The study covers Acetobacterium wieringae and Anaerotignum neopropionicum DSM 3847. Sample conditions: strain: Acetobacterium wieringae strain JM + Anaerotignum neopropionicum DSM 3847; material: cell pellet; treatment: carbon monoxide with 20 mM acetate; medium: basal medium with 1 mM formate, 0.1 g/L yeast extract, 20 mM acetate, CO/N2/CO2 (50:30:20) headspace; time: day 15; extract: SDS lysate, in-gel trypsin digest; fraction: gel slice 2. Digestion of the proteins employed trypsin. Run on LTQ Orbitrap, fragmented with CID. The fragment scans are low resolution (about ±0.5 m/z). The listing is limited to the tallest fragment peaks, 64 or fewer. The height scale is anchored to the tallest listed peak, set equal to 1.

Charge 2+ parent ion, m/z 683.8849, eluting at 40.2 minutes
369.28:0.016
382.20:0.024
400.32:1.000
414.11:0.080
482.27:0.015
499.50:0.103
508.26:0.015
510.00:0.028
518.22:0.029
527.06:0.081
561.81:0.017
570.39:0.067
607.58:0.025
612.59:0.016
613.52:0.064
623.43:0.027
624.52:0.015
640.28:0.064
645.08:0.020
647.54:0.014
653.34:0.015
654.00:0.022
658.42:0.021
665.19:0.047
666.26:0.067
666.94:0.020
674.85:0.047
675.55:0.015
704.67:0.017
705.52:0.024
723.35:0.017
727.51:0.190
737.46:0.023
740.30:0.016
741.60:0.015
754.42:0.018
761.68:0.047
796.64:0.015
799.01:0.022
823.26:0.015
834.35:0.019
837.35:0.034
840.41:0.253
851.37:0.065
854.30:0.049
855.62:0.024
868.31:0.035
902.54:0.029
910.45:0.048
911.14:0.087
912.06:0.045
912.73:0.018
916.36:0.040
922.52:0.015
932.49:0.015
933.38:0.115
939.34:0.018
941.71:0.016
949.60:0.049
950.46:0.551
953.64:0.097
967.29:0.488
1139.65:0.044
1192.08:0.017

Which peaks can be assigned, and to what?
* 400.32 = y4+
* 499.50 = y5+ +V
* 613.52 = y6+ +N
* 727.51 = y7+ +N
* 840.41 = y8+ +L
* 953.64 = y9+ +I
* 1139.65 = y10+ +W
* 570.39 = y10++
* 414.11 = b3+ +INW
* 527.06 = b4+ +I
* 640.28 = b5+ +L
* 868.31 = b7+ +NN
* 967.29 = b8+ +V
* 382.20 = y4-H2O+
* 623.43 = b5-NH3+
* 737.46 = b6-NH3+
* 851.37 = b7-NH3+
* 949.60 = b8-H2O+
* 950.46 = b8-NH3+
* 674.85 = precursor-H2O++
* 624.52 = b5-NH3+ iso1

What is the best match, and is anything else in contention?
INWILNNVPGAR (firm, 99%)

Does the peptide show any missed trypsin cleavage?
Missed cleavages: none.

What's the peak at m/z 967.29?
At m/z 967.29: b8+, corresponding to the first 8 residues (INWILNNV), charge 1+.

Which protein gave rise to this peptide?
Glycerol kinase (glpK_1, A0A1F2PKB5, Acetobacterium wieringae), residues 140 to 151; it is shared, with other genes numbering 1.

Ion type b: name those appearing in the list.
b3, b4, b5, b7 and b8.